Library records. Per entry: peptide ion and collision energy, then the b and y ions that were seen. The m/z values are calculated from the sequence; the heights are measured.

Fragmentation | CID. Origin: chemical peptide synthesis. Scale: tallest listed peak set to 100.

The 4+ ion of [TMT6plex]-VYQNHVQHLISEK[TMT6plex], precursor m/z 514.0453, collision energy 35
#1 (871.462,10%) = b(5)
#2 (818.518,2%) = y(5)
#3 (781.436,8%) = y(11) 2+
#4 (734.403,3%) = b(4)
#5 (731.412,12%) = b(10) 2+
#6 (717.407,3%) = y(10) 2+
#7 (705.434,20%) = y(4)
#8 (674.870,65%) = b(9) 2+
#9 (660.385,29%) = y(9) 2+
#10 (620.361,7%) = b(3)
#11 (618.328,100%) = b(8) 2+
#12 (592.350,86%) = y(3)
#13 (591.856,6%) = y(8) 2+
#14 (575.648,7%) = y(12) 3+
#15 (559.969,10%) = b(12) 3+
#16 (549.798,8%) = b(7) 2+
#17 (542.322,4%) = y(7) 2+
#18 (521.293,3%) = y(11) 3+
#19 (505.318,55%) = y(2)
#20 (492.302,15%) = b(2)
#21 (487.944,36%) = b(10) 3+
#22 (485.769,12%) = b(6) 2+
#23 (478.292,33%) = y(6) 2+
#24 (450.249,68%) = b(9) 3+
#25 (440.593,7%) = y(9) 3+
#26 (436.235,12%) = b(5) 2+
#27 (412.554,24%) = b(8) 3+
#28 (409.763,4%) = y(5) 2+
#29 (394.906,2%) = y(8) 3+
#30 (376.276,27%) = y(1)
#31 (353.221,5%) = y(4) 2+
#32 (329.239,1%) = b(1)
#33 (319.197,2%) = y(6) 3+
#34 (296.679,3%) = y(3) 2+

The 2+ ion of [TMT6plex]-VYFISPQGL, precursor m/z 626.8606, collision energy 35
#1 (1121.619,4%) = b(8)
#2 (1064.598,5%) = b(7)
#3 (924.483,3%) = y(8)
#4 (839.486,100%) = b(5)
#5 (761.419,3%) = y(7)
#6 (752.454,92%) = b(4)
#7 (639.370,6%) = b(3)
#8 (614.351,4%) = y(6)
#9 (501.267,70%) = y(5)
#10 (492.302,5%) = b(2)
#11 (414.235,69%) = y(4)
#12 (329.239,3%) = b(1)
#13 (317.182,1%) = y(3)

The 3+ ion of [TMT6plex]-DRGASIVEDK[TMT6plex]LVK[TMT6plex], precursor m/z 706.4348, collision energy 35
#1 (1172.611,15%) = b(9)
#2 (1057.584,5%) = b(8)
#3 (945.686,18%) = y(4)
#4 (928.541,3%) = b(7)
#5 (887.054,38%) = y(12) 2+
#6 (871.514,43%) = b(12) 2+
#7 (829.473,4%) = b(6)
#8 (821.980,9%) = b(11) 2+
#9 (809.003,15%) = y(11) 2+
#10 (780.492,1%) = y(10) 2+
#11 (765.438,100%) = b(10) 2+
#12 (744.974,3%) = y(9) 2+
#13 (716.389,6%) = b(5)
#14 (644.916,8%) = y(7) 2+
#15 (629.357,4%) = b(4)
#16 (595.381,4%) = y(6) 2+
#17 (588.428,78%) = y(3)
#18 (586.809,9%) = b(9) 2+
#19 (530.860,8%) = y(5) 2+
#20 (529.296,3%) = b(8) 2+
#21 (501.298,3%) = b(2)
#22 (475.344,6%) = y(2)
#23 (473.347,63%) = y(4) 2+
#24 (464.774,1%) = b(7) 2+
#25 (376.276,32%) = y(1)
#26 (345.197,25%) = b(1)

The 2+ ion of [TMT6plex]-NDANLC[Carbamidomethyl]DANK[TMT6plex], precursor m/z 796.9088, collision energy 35
#1 (1249.604,12%) = y(9)
#2 (1217.542,14%) = b(9)
#3 (1134.578,52%) = y(8)
#4 (1103.499,7%) = b(8)
#5 (1063.540,13%) = y(7)
#6 (1032.462,96%) = b(7)
#7 (949.497,18%) = y(6)
#8 (917.435,8%) = b(6)
#9 (836.413,25%) = y(5)
#10 (757.404,22%) = b(5)
#11 (676.383,14%) = y(4)
#12 (644.320,25%) = b(4)
#13 (625.306,1%) = y(9) 2+
#14 (567.792,1%) = y(8) 2+
#15 (561.356,100%) = y(3)
#16 (530.277,9%) = b(3)
#17 (490.319,7%) = y(2)
#18 (475.252,1%) = y(6) 2+
#19 (459.240,46%) = b(2)
#20 (376.276,12%) = y(1)
#21 (344.213,8%) = b(1)

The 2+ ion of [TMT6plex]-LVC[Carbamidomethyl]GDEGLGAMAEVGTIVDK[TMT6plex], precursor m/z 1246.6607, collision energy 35
#1 (1902.950,4%) = b(17)
#2 (1890.968,4%) = y(17)
#3 (1833.947,2%) = y(16)
#4 (1789.866,7%) = b(16)
#5 (1718.920,35%) = y(15)
#6 (1688.818,4%) = b(15)
#7 (1631.797,24%) = b(14)
#8 (1589.877,28%) = y(14)
#9 (1532.856,60%) = y(13)
#10 (1419.771,46%) = y(12)
#11 (1403.686,27%) = b(12)
#12 (1362.750,9%) = y(11)
#13 (1332.649,26%) = b(11)
#14 (1291.713,37%) = y(10)
#15 (1201.608,65%) = b(10)
#16 (1160.672,23%) = y(9)
#17 (1130.571,28%) = b(9)
#18 (1089.635,30%) = y(8)
#19 (1075.537,6%) = y(19) 2+
#20 (1073.550,38%) = b(8)
#21 (960.466,51%) = b(7)
#22 (945.988,2%) = y(17) 2+
#23 (917.477,6%) = y(16) 2+
#24 (903.444,88%) = b(6)
#25 (861.524,46%) = y(6)
#26 (804.503,5%) = y(5)
#27 (774.402,100%) = b(5)
#28 (766.931,2%) = y(13) 2+
#29 (710.389,2%) = y(12) 2+
#30 (703.455,12%) = y(4)
#31 (659.375,5%) = b(4)
#32 (602.353,6%) = b(3)
#33 (590.371,22%) = y(3)
#34 (491.303,17%) = y(2)
#35 (442.323,16%) = b(2)
#36 (376.276,32%) = y(1)

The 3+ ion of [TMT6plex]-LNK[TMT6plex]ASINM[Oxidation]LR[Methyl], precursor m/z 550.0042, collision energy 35
#1 (1085.708,2%) = b(6)
#2 (972.624,1%) = b(5)
#3 (885.592,3%) = b(4)
#4 (834.450,10%) = y(7)
#5 (814.555,6%) = b(3)
#6 (763.413,47%) = y(6)
#7 (730.439,100%) = b(9) 2+
#8 (676.381,17%) = y(5)
#9 (673.897,91%) = b(8) 2+
#10 (653.379,33%) = y(9) 2+
#11 (600.379,94%) = b(7) 2+
#12 (596.358,13%) = y(8) 2+
#13 (563.297,14%) = y(4)
#14 (543.358,45%) = b(6) 2+
#15 (486.816,60%) = b(5) 2+
#16 (457.297,21%) = b(2)
#17 (449.254,31%) = y(3)
#18 (443.300,51%) = b(4) 2+
#19 (417.729,5%) = y(7) 2+
#20 (407.781,33%) = b(3) 2+
#21 (382.210,3%) = y(6) 2+
#22 (343.254,27%) = b(1)
#23 (338.694,7%) = y(5) 2+
#24 (302.219,27%) = y(2)
#25 (282.152,3%) = y(4) 2+
#26 (225.131,2%) = y(3) 2+
#27 (189.135,50%) = y(1)

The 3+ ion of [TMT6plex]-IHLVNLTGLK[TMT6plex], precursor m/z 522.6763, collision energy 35
#1 (919.593,2%) = b(6)
#2 (874.556,6%) = y(6)
#3 (806.509,5%) = b(5)
#4 (760.513,7%) = y(5)
#5 (692.466,16%) = b(4)
#6 (647.429,56%) = y(4)
#7 (612.387,3%) = y(9) 2+
#8 (595.877,17%) = b(9) 2+
#9 (593.397,17%) = b(3)
#10 (546.381,83%) = y(3)
#11 (543.858,2%) = y(8) 2+
#12 (539.335,38%) = b(8) 2+
#13 (510.824,100%) = b(7) 2+
#14 (489.360,35%) = y(2)
#15 (487.316,11%) = y(7) 2+
#16 (480.313,14%) = b(2)
#17 (460.300,71%) = b(6) 2+
#18 (437.782,11%) = y(6) 2+
#19 (403.758,78%) = b(5) 2+
#20 (380.760,2%) = y(5) 2+
#21 (376.276,56%) = y(1)
#22 (346.736,14%) = b(4) 2+
#23 (343.254,3%) = b(1)
#24 (324.218,3%) = y(4) 2+
#25 (297.202,9%) = b(3) 2+
#26 (245.184,1%) = y(2) 2+
#27 (240.660,2%) = b(2) 2+
#28 (188.642,1%) = y(1) 2+

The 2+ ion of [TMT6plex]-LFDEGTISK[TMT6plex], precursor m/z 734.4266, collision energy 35
#1 (1125.599,37%) = y(8)
#2 (1092.578,8%) = b(8)
#3 (1005.545,8%) = b(7)
#4 (978.531,16%) = y(7)
#5 (892.461,11%) = b(6)
#6 (863.504,72%) = y(6)
#7 (791.414,4%) = b(5)
#8 (677.440,16%) = y(4)
#9 (605.350,100%) = b(3)
#10 (576.392,12%) = y(3)
#11 (563.303,5%) = y(8) 2+
#12 (490.323,10%) = b(2)
#13 (489.769,2%) = y(7) 2+
#14 (463.308,22%) = y(2)
#15 (376.276,17%) = y(1)
#16 (367.734,3%) = y(5) 2+
#17 (343.254,19%) = b(1)

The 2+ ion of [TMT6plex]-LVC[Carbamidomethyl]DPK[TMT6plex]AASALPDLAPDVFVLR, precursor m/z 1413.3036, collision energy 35
#1 (1981.119,8%) = b(15)
#2 (1910.082,3%) = b(14)
#3 (1796.998,25%) = b(13)
#4 (1654.916,4%) = y(16)
#5 (1584.918,20%) = b(11)
#6 (1583.879,8%) = y(15)
#7 (1512.842,6%) = y(14)
#8 (1471.834,8%) = b(10)
#9 (1425.810,2%) = y(13)
#10 (1400.797,1%) = b(9)
#11 (1354.773,6%) = y(12)
#12 (1326.248,3%) = b(21) 2+
#13 (1313.765,5%) = b(8)
#14 (1269.706,1%) = b(20) 2+
#15 (1242.728,16%) = b(7)
#16 (1241.689,26%) = y(11)
#17 (1192.646,1%) = y(20) 2+
#18 (1171.691,3%) = b(6)
#19 (1146.637,1%) = b(18) 2+
#20 (1144.636,2%) = y(10)
#21 (1112.631,3%) = y(19) 2+
#22 (1055.117,100%) = y(18) 2+
#23 (1029.609,35%) = y(9)
#24 (991.063,2%) = b(15) 2+
#25 (916.525,5%) = y(8)
#26 (899.003,1%) = b(13) 2+
#27 (845.488,5%) = y(7)
#28 (717.380,28%) = b(4)
#29 (633.408,16%) = y(5)
#30 (534.340,1%) = y(4)

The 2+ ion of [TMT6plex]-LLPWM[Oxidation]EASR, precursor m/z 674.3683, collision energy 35
#1 (1173.618,9%) = b(8)
#2 (1086.586,6%) = b(7)
#3 (1015.548,14%) = b(6)
#4 (1005.482,38%) = y(8)
#5 (892.398,81%) = y(7)
#6 (886.506,4%) = b(5)
#7 (795.345,4%) = y(6)
#8 (739.470,14%) = b(4)
#9 (609.266,2%) = y(5)
#10 (553.391,2%) = b(3)
#11 (503.245,7%) = y(8) 2+
#12 (462.231,5%) = y(4)
#13 (456.338,100%) = b(2)
#14 (446.703,2%) = y(7) 2+
#15 (343.254,73%) = b(1)
#16 (333.188,25%) = y(3)
#17 (262.151,2%) = y(2)

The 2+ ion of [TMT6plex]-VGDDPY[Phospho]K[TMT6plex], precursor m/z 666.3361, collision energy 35
#1 (1003.434,5%) = y(6)
#2 (956.396,3%) = b(6)
#3 (946.412,2%) = y(5)
#4 (831.385,23%) = y(4)
#5 (716.358,97%) = y(3)
#6 (619.305,5%) = y(2)
#7 (616.314,100%) = b(4)
#8 (502.220,7%) = y(6) 2+
#9 (501.287,40%) = b(3)
#10 (473.710,1%) = y(5) 2+
#11 (386.260,1%) = b(2)
#12 (376.276,14%) = y(1)
#13 (329.239,3%) = b(1)

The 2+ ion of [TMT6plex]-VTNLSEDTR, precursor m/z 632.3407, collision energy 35
#1 (1089.562,2%) = b(8)
#2 (988.515,100%) = b(7)
#3 (935.443,7%) = y(8)
#4 (873.488,6%) = b(6)
#5 (834.395,2%) = y(7)
#6 (744.445,2%) = b(5)
#7 (657.413,4%) = b(4)
#8 (607.268,1%) = y(5)
#9 (544.329,3%) = b(3)
#10 (430.286,1%) = b(2)
#11 (391.194,3%) = y(3)
#12 (329.239,4%) = b(1)
#13 (276.167,60%) = y(2)

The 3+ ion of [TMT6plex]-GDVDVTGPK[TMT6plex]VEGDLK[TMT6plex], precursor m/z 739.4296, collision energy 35
#1 (1400.851,1%) = y(9)
#2 (1343.830,1%) = y(8)
#3 (1327.762,1%) = b(9)
#4 (1246.777,2%) = y(7)
#5 (965.549,3%) = y(14) 2+
#6 (921.006,6%) = b(14) 2+
#7 (908.035,27%) = y(13) 2+
#8 (889.519,8%) = y(6)
#9 (873.452,7%) = b(7)
#10 (864.464,100%) = b(13) 2+
#11 (858.501,8%) = y(12) 2+
#12 (816.430,9%) = b(6)
#13 (806.951,3%) = b(12) 2+
#14 (800.987,74%) = y(11) 2+
#15 (790.451,12%) = y(5)
#16 (778.440,26%) = b(11) 2+
#17 (751.453,10%) = y(10) 2+
#18 (715.382,10%) = b(5)
#19 (713.919,9%) = b(10) 2+
#20 (700.929,25%) = y(9) 2+
#21 (672.419,15%) = y(8) 2+
#22 (664.385,17%) = b(9) 2+
#23 (661.408,16%) = y(4)
#24 (616.314,57%) = b(4)
#25 (604.387,2%) = y(3)
#26 (501.287,5%) = b(3)
#27 (489.360,52%) = y(2)
#28 (402.219,20%) = b(2)
#29 (376.276,7%) = y(1)
#30 (287.192,2%) = b(1)

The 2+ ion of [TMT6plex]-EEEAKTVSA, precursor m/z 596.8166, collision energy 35
#1 (1016.546,7%) = b(7)
#2 (917.478,3%) = b(6)
#3 (816.430,6%) = b(5)
#4 (688.335,2%) = b(4)
#5 (576.335,4%) = y(6)
#6 (552.293,38%) = b(8) 2+
#7 (508.777,100%) = b(7) 2+
#8 (505.298,3%) = y(5)
#9 (488.255,4%) = b(2)
#10 (459.243,6%) = b(6) 2+
#11 (408.719,5%) = b(5) 2+
#12 (377.203,3%) = y(4)
#13 (359.213,1%) = b(1)
#14 (276.155,2%) = y(3)
#15 (177.087,3%) = y(2)